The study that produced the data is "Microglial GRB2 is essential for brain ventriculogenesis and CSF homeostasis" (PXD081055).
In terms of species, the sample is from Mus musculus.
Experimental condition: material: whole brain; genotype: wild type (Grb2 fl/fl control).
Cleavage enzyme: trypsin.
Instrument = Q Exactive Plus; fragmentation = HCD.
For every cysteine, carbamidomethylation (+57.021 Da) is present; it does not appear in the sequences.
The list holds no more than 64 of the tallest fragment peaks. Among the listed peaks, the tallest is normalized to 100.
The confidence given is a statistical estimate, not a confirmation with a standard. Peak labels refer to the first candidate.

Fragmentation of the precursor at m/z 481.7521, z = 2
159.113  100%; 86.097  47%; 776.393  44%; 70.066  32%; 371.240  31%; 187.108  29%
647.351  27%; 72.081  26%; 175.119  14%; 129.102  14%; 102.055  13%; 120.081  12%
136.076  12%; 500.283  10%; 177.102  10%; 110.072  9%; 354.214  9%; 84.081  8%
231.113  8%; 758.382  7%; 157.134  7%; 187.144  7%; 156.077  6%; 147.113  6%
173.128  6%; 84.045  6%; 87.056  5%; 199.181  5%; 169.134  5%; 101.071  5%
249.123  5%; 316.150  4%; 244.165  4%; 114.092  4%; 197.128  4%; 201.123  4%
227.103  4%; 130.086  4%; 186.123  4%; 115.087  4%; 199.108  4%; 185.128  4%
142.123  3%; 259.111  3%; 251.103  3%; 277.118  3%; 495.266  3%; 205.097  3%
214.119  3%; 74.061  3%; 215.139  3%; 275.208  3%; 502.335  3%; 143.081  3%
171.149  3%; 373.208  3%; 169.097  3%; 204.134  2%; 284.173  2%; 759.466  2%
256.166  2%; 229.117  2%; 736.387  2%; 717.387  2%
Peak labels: 175.119 is y1, 371.240 is y3, 500.283 is y4, 647.351 is y5, 776.393 is y6, 187.108 is b2, 316.150 is b3, 354.214 is y3-17, 758.382 is y6-18, 169.097 is b2-18, 159.113 is a2, 169.134 is int. PV-28, 197.128 is int. PV, 199.108 is int. EP-28, 201.123 is int. VE-28, 227.103 is int. EP, 229.117 is int. VE, 249.123 is int. EF-28, 277.118 is int. EF, 70.066 is immonium P, 72.081 is immonium V, 84.045 is immonium E-18, 102.055 is immonium E, 120.081 is immonium F
Match: SVEFEPVR - near certain
PTMs: none
Molecular formula: C43H67N11O14
Error: +2.9 ppm
Share of listed intensity explained: 63%
Bonds covered: 5 of 7
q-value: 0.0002
Protein match: Probable proton-coupled zinc antiporter SLC30A3 (Slc30a3, P97441)
Location: 299-306
Species: Mus musculus
Measured neutral mass: 961.490 Da